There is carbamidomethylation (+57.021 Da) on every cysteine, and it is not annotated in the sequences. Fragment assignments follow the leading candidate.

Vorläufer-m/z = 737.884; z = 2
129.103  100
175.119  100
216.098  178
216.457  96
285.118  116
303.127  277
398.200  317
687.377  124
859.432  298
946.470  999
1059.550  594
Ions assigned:
175.119 y1 +R
687.377 y7
859.432 y9 +GD
946.470 y10 +S
1059.550 y11 +I
216.098 b2 +TN
303.127 b3 +S
285.118 b3-H2O
398.200 b4-H2O
Potential peptides:
* TNSLISGDNKGAAAR (0.99)
Molecular formula: C59H103N21O23 | Backbone bonds with an ion: 7 of 14 | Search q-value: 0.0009

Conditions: Peptides were produced with trypsin as the protease. The instrument in this experiment was Q Exactive HF.